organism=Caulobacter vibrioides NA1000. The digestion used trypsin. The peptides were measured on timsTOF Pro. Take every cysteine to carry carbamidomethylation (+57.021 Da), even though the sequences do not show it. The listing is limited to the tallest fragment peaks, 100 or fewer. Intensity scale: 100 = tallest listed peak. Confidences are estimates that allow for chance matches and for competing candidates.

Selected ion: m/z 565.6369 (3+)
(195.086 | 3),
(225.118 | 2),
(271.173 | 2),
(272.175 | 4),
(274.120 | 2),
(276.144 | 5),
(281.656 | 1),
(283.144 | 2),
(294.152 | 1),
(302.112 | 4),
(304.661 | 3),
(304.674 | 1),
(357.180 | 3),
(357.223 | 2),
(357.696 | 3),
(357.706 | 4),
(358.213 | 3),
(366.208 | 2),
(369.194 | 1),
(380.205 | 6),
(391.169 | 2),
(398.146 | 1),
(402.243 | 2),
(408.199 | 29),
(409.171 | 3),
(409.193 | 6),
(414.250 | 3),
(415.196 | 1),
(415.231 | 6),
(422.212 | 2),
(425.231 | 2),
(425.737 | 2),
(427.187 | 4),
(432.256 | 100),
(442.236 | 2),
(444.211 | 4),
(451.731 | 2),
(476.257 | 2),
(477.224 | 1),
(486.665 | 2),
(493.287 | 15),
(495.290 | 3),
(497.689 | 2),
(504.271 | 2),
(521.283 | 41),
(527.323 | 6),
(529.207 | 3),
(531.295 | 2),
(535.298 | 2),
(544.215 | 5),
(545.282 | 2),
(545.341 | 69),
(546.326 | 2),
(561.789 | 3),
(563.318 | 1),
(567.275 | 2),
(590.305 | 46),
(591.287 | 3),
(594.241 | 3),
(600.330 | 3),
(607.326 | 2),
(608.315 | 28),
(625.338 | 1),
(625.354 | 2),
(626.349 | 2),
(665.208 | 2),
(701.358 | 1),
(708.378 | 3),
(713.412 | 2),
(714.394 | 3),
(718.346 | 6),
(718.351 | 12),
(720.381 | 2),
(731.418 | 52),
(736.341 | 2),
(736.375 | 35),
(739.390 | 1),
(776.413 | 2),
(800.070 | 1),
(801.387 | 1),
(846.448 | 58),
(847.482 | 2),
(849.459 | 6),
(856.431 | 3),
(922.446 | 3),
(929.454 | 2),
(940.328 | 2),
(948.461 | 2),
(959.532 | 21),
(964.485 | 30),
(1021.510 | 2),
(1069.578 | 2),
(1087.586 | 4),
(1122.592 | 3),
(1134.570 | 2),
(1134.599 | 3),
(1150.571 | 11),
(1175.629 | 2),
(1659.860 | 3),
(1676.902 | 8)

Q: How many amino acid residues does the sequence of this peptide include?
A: It has 15 residues.

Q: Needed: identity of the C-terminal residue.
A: Residue: arginine (R).

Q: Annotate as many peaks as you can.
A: b2 (195.086), y2-NH3 (271.173), DW-CO internal (274.120), b3-H2O (276.144), b3 (294.152), DW internal (302.112), b6^2 (304.661), y3-H2O (357.223), y6-NH3^2 (357.696), y3-NH3 (358.213), y6^2 (366.208), a4 (380.205), b4-NH3 (391.169), b4 (408.199), y4-H2O (414.250), LDW internal (415.196), y4-NH3 (415.231), b8^2 (425.231), y4 (432.256), SQLD internal (444.211), a5 (493.287), b5 (521.283), y5-H2O (527.323), y9-H2O^2 (535.298), y5 (545.341), b10-NH3^2 (567.275), b6-H2O (590.305), b6-NH3 (591.287), b6 (608.315), a7 (708.378), y6-H2O (713.412), y6-NH3 (714.394), y6 (731.418), b7 (736.375), y7 (846.448), b8 (849.459), y8 (959.532), b9 (964.485), y9-H2O (1069.578), y9 (1087.586), b10 (1150.571)

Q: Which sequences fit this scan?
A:
* HGVNISQLDWIGSIR (high, 99%)

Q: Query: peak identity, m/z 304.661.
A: The signal at m/z 304.661 is annotated b6^2: the first 6 residues (HGVNIS), charge 2+.

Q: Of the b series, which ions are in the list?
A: b2, b3, b4, b5, b6, b7, b8, b9 and b10.

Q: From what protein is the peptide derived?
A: Stomatin/prohibitin-related protein (CCNA_02619, A0A0H3CA87), residues 200 to 214.

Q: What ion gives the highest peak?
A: m/z 432.256, ion y4, the last 4 residues (GSIR), charge 1+.